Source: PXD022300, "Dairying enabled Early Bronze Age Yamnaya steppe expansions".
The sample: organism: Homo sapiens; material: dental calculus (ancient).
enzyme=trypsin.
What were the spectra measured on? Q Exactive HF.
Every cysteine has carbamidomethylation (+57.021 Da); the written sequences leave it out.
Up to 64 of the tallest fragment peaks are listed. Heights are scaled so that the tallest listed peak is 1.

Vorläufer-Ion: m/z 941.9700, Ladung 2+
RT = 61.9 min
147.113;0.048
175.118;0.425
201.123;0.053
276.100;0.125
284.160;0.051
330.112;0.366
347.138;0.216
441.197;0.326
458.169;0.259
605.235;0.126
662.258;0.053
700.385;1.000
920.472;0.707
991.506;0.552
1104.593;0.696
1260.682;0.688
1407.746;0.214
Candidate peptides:
  EAM(+15.99)QFGVLAGYPVEDIK - highly likely
Modifications: oxidation on M3
Elemental formula: C85H131N19O27S
Calculated monoisotopic mass: 1881.9183 Da
Mass error: +3.8 ppm
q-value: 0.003
Identified fragments:
147.113;0.048 "y(1)"
175.118;0.425 "unassigned"
201.123;0.053 "unassigned"
276.100;0.125 "int(M(+15.99)Q)"
284.160;0.051 "unassigned"
330.112;0.366 "b(3)-H2O"
347.138;0.216 "int(AM(+15.99)Q)"
441.197;0.326 "int(PVED)"
458.169;0.259 "b(4)-H2O"
605.235;0.126 "b(5)-H2O"
662.258;0.053 "b(6)-H2O"
700.385;1.000 "y(6)"
920.472;0.707 "y(8)"
991.506;0.552 "y(9)"
1104.593;0.696 "y(10)"
1260.682;0.688 "y(12)"
1407.746;0.214 "y(13)"